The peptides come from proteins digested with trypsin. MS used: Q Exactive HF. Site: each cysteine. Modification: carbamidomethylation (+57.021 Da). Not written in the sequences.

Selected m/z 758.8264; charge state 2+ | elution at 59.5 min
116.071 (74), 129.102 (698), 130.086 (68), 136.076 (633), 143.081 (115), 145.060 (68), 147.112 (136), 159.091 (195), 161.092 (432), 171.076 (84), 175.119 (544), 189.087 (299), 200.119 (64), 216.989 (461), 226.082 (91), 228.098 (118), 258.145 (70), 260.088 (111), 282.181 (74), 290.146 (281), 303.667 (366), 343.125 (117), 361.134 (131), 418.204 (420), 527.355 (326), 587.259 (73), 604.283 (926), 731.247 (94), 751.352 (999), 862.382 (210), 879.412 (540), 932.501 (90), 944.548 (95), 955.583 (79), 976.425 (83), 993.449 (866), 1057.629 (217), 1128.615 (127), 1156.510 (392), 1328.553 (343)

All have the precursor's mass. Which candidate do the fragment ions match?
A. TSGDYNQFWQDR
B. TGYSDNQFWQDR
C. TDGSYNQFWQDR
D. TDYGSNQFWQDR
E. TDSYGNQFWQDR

A
Totals of matched b and y ions: 11 for A, 7 for B, 9 for C, 7 for D and 7 for E.

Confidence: 0.99
Interpreted peaks: 136.08 imm. Y; 145.06 SG internal; 159.09 imm. W; 161.09 a2; 171.08 b2-18; 175.12 y1; 189.09 b2; 228.10 b3-18; 260.09 SGD internal; 290.15 y2; 343.13 b4-18; 361.13 b4; 418.20 y3; 587.26 y4-17; 604.28 y4; 751.35 y5; 862.38 y6-17; 879.41 y6; 976.43 y7-17; 993.45 y7; 1156.51 y8; 1328.55 y10